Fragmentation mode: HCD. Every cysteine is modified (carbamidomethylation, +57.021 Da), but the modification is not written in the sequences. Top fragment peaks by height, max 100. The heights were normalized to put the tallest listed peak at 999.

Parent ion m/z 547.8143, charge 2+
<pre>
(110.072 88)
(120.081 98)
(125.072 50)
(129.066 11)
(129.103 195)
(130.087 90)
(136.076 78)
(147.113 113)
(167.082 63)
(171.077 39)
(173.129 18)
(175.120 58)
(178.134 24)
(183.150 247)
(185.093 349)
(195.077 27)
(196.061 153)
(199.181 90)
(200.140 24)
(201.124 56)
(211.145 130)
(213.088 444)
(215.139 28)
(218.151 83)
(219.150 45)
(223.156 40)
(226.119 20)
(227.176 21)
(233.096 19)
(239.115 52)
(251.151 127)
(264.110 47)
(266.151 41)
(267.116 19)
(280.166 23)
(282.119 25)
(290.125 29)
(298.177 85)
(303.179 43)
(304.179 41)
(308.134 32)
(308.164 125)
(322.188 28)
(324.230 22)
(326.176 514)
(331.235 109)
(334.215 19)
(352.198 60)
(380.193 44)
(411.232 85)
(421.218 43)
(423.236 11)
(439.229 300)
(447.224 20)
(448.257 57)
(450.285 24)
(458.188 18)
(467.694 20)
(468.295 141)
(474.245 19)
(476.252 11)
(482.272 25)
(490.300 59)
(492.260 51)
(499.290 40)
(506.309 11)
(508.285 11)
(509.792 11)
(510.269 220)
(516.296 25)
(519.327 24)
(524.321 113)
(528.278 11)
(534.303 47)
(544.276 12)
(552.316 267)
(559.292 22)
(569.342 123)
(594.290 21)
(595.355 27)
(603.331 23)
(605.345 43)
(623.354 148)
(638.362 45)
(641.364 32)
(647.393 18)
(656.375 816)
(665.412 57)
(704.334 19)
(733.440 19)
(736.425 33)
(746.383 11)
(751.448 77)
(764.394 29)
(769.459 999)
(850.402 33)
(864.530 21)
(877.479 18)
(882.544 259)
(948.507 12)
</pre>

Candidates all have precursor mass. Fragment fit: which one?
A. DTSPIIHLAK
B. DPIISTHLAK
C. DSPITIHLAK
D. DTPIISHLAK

B, namely DPIISTHLAK. Compare the matched b and y ions: 8 for A, 13 for B, 8 for C and 8 for D.

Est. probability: 99%
Ion assignments: 147.11 = y1 | 218.15 = y2 | 331.24 = y3 | 468.30 = y4 | 569.34 = y5 | 656.38 = y6 | 769.46 = y7 | 882.54 = y8 | 490.30 = y9++ | 213.09 = b2 | 326.18 = b3 | 764.39 = b7 | 877.48 = b8 | 129.10 = y1-H2O | 130.09 = y1-NH3 | 200.14 = y2-H2O | 201.12 = y2-NH3 | 450.29 = y4-H2O | 552.32 = y5-NH3 | 638.36 = y6-H2O | 751.45 = y7-H2O | 864.53 = y8-H2O | 195.08 = b2-H2O | 308.16 = b3-H2O | 746.38 = b7-H2O | 185.09 = a2 | 298.18 = a3 | 183.15 = int. PI-CO | 199.18 = int. II-CO | 211.15 = int. PI | 223.16 = int. HL-CO | 227.18 = int. II | 239.12 = int. TH | 251.15 = int. HL | 322.19 = int. HLA | 324.23 = int. PII | 352.20 = int. THL | 423.24 = int. THLA | 439.23 = int. ISTH | 110.07 = imm H